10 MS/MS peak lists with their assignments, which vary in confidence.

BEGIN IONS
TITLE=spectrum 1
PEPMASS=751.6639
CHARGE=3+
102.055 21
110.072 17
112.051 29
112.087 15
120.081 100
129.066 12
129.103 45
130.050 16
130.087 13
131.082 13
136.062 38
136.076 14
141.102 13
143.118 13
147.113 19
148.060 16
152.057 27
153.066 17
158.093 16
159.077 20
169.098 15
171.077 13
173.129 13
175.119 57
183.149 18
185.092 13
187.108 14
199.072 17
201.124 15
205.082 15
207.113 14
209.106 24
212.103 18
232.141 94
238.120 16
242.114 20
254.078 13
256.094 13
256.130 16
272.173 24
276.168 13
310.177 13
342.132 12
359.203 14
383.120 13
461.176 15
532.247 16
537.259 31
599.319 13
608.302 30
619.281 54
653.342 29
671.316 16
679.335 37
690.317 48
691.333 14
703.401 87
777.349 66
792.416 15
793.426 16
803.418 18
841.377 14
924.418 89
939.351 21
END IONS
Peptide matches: no confident match

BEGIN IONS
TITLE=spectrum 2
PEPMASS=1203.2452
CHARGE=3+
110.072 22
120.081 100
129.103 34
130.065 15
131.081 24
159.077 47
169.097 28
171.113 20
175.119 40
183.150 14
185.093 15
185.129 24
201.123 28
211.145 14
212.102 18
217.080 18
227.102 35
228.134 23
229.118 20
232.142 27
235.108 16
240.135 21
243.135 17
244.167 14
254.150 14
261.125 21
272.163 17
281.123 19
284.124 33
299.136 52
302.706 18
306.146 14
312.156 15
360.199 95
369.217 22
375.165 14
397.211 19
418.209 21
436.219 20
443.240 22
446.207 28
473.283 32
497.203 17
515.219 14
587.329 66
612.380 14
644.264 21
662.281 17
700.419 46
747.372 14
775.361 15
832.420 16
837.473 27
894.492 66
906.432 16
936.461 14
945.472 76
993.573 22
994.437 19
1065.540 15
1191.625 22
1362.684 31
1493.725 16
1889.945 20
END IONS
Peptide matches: no reliable match

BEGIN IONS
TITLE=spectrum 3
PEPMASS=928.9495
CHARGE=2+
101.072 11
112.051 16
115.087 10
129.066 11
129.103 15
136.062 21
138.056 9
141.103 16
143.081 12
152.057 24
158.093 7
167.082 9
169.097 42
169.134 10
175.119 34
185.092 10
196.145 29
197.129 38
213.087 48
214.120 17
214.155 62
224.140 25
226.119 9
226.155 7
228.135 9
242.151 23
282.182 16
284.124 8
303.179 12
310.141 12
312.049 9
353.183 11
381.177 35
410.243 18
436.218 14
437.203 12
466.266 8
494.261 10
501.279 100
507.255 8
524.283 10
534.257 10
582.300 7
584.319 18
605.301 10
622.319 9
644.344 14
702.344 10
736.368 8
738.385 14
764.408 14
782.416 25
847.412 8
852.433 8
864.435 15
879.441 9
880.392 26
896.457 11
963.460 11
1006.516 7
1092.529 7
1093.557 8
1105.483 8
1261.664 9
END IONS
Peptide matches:
#1 QLPDPALQNPTT[+79.9663]PTQR 95%
Modified residues: phosphorylation on T12
Theoretical neutral mass: 1855.8829 Da
Explained intensity: 50%
Order not shown by the fragments: Q1-L2, P3-D4, P5-A6, L7-N9, P10-T12, P13-T14
Ion assignments: 101.07 (a(1)) | 158.09 (y(1)-17) | 175.12 (y(1)) | 214.16 (a(2)) | 224.14 (b(2)-18) | 242.15 (b(2)) | 282.18 (internal-PAL) | 284.12 (internal-DPA) | 303.18 (y(2)) | 310.14 (internal-PDP) | 381.18 (internal-PDPA) | 410.24 (internal-PALQ) | 436.22 (b(4)-18) | 437.20 (b(4)-17) | 494.26 (internal-PDPAL) | 501.28 (y(4)) | 524.28 (internal-PALQN) | 534.26 (b(5)-17) | 584.32 (y(5)-98) | 605.30 (b(6)-17) | 622.32 (b(6)) | 702.34 (y(12)^2+) | 782.42 (y(7)-98) | 880.39 (y(7)) | 896.46 (y(8)-98) | 1105.48 (y(9)-17)

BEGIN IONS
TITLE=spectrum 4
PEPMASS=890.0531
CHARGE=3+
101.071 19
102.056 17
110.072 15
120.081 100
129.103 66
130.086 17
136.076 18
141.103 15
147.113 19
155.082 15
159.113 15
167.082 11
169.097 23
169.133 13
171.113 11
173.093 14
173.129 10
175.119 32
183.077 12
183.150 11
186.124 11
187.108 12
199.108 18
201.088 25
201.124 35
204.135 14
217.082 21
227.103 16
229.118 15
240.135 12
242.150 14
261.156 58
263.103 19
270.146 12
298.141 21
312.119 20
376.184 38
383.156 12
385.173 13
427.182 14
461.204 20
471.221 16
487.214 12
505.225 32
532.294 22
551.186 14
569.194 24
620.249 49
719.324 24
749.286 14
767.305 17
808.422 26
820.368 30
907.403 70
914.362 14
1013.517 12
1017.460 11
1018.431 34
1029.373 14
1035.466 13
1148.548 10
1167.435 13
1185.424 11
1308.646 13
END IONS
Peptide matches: unknown

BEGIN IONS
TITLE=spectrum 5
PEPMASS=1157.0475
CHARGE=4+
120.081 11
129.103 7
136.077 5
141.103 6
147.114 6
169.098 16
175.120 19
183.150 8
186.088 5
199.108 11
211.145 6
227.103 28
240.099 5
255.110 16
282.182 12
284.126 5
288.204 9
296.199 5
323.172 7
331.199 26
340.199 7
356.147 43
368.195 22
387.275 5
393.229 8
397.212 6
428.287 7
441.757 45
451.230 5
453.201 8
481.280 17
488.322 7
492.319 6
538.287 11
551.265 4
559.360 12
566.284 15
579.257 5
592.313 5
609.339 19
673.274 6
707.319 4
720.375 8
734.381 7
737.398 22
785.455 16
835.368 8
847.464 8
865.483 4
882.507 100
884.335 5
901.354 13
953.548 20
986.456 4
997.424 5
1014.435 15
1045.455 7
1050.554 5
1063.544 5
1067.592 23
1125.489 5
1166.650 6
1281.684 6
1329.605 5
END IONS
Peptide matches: unassigned

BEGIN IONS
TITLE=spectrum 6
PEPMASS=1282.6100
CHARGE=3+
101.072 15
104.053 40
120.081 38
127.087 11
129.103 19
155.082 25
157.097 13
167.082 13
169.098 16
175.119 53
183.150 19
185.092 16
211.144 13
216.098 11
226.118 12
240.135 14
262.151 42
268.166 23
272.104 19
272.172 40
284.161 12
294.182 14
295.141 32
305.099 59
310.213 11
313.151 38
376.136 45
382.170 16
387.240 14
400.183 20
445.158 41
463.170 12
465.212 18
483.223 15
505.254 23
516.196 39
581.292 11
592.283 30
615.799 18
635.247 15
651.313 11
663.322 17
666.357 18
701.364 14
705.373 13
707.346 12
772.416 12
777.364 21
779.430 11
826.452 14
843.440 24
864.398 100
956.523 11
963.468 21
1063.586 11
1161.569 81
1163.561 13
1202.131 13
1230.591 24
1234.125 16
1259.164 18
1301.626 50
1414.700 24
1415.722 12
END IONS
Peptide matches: no peptide assigned

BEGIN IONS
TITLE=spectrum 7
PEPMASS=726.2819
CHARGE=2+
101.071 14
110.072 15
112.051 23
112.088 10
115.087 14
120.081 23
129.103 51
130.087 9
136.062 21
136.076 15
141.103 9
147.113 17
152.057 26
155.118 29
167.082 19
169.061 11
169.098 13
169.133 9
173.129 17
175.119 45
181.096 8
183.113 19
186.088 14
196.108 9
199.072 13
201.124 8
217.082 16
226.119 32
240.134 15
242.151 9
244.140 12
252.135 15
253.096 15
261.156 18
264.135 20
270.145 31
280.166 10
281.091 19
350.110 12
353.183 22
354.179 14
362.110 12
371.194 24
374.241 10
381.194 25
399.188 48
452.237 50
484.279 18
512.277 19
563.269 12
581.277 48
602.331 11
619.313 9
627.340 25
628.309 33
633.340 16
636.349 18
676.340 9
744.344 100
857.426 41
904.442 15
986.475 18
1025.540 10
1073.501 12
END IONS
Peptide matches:
#1 S[+79.9663]LSEIYEAHS[+79.9663]R 85%
#2 SLS[+79.9663]EIYEAHS[+79.9663]R 15%
Positional isomers that this scan does not fully resolve.
Modified residues: phosphorylation on S1 and phosphorylation on S10
Theoretical neutral mass: 1450.5531 Da
Explained intensity: 47%
Order not shown by the fragments: S1-L2, S3-S10
Ion assignments for the first candidate: 110.07 (imm(H)) | 112.09 (imm(R-17)) | 136.08 (imm(Y)) | 173.13 (internal-LS-28) | 175.12 (y(1)) | 183.11 (b(2)-98) | 199.07 (internal-SE-18) | 201.12 (internal-LS) | 217.08 (internal-SE) | 244.14 (y(2)-98) | 253.10 (a(2)) | 270.15 (b(3)-98) | 281.09 (b(2)) | 350.11 (b(3)-18) | 381.19 (y(3)-98) | 399.19 (b(4)-98) | 452.24 (y(4)-98) | 512.28 (b(5)-98) | 581.28 (y(5)-98) | 744.34 (y(6)-98) | 857.43 (y(7)-98) | 986.48 (y(8)-98) | 1073.50 (y(9)-98)

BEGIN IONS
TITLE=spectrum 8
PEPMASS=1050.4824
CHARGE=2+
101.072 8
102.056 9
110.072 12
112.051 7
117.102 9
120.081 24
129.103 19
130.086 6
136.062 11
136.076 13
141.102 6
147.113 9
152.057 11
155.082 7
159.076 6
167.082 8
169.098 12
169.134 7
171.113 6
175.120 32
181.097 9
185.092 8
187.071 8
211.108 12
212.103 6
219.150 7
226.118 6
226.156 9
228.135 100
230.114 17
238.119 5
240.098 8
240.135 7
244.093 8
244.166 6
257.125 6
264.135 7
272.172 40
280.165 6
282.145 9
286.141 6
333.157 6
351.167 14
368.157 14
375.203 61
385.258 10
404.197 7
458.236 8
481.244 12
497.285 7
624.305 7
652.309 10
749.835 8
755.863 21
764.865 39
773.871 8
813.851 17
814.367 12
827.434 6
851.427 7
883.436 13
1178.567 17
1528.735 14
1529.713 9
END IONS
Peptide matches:
#1 VQFVPPSS[+79.9663]PTEQYRPC[+57.0215]K 85%
#2 VQFVPPS[+79.9663]SPTEQYRPC[+57.0215]K 10%
Positional isomers that this scan does not fully resolve.
Modified residues: phosphorylation on S8 and carbamidomethylation on C16
Theoretical neutral mass: 2098.9547 Da
Explained intensity: 48%
Order not shown by the fragments: V1-Q2, P5-S8, P9-E11, Q12-R14, P15-C16
Ion assignments for the first candidate: 101.07 (imm(Q)) | 102.06 (imm(E)) | 120.08 (imm(F)) | 129.10 (y(1)-18) | 130.09 (y(1)-17) | 136.08 (imm(Y)) | 147.11 (y(1)) | 167.08 (internal-PS-18) | 185.09 (internal-PS) | 211.11 (b(2)-17) | 228.14 (b(2)) | 264.14 (internal-PPS-18) | 282.15 (internal-PPS) | 375.20 (b(3)) | 404.20 (y(3)) | 624.31 (y(10)-98^2+) | 764.87 (y(13)-98^2+) | 813.85 (y(13)^2+) | 851.43 (y(6)) | 1178.57 (y(9)) | 1528.74 (y(13)-98)

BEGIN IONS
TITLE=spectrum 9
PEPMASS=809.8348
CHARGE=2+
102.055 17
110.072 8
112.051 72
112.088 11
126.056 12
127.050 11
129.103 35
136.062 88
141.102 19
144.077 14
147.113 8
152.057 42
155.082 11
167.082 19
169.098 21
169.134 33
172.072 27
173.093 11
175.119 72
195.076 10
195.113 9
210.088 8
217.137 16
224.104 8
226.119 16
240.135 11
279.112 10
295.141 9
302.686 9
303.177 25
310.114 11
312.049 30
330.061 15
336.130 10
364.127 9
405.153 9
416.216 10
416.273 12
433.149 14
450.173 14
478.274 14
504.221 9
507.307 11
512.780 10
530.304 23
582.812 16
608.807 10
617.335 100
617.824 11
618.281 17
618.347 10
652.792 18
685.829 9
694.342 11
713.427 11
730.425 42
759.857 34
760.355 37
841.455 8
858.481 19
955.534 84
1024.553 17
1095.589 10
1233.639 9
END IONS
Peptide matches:
#1 NGSS[+79.9663]AS[+79.9663]PQLSNLQR 60%
#2 NGS[+79.9663]SAS[+79.9663]PQLSNLQR 35%
Positional isomers that this scan does not fully resolve.
Ion assignments for the first candidate: 112.09 (imm(R-17)) | 144.08 (a(2)) | 172.07 (b(2)) | 175.12 (y(1)) | 303.18 (y(2)) | 478.27 (y(8)^2+) | 512.78 (y(9)-98^2+) | 530.30 (y(4)) | 617.34 (y(5)) | 618.35 (y(5) isotope) | 730.43 (y(6)) | 841.46 (y(7)-17) | 858.48 (y(7)) | 955.53 (y(8)) | 1024.55 (y(9)-98) | 1095.59 (y(10)-98)

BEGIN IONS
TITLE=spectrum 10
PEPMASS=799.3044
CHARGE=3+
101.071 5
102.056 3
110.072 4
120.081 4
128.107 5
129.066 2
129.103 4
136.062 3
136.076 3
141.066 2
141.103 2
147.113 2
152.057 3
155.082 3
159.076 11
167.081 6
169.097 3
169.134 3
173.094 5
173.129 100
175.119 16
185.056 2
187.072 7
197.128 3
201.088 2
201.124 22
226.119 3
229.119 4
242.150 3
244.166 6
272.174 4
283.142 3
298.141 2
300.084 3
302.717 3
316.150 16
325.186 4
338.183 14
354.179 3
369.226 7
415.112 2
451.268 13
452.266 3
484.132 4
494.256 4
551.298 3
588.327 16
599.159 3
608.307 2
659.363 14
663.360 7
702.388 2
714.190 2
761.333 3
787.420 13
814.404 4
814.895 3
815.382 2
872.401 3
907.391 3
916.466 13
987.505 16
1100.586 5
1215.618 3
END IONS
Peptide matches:
#1 SIDADS[+79.9663]DS[+79.9663]DDDLAEQAHLYR 98%
Modified residues: phosphorylation on S6 and phosphorylation on S8
Theoretical neutral mass: 2394.8890 Da
Explained intensity: 71%
Order not shown by the fragments: S1-I2, A4-D10
Ion assignments: 101.07 (imm(Q)) | 102.06 (imm(E)) | 110.07 (imm(H)) | 136.08 (imm(Y)) | 159.08 (internal-DA-28) | 173.09 (internal-AE-28) | 173.13 (a(2)) | 175.12 (y(1)) | 187.07 (internal-DA) | 201.09 (internal-AE) | 201.12 (b(2)) | 229.12 (internal-ID) | 298.14 (b(3)-18) | 316.15 (b(3)) | 338.18 (y(2)) | 451.27 (y(3)) | 452.27 (y(3) isotope) | 494.26 (y(8)^2+) | 588.33 (y(4)) | 608.31 (y(10)^2+) | 659.36 (y(5)) | 787.42 (y(6)) | 916.47 (y(7)) | 987.51 (y(8)) | 1100.59 (y(9)) | 1215.62 (y(10))

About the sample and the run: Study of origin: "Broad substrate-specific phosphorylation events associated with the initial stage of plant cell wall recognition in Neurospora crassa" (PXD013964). Species of origin: Neurospora crassa. The experiment used Q Exactive as its mass spectrometer.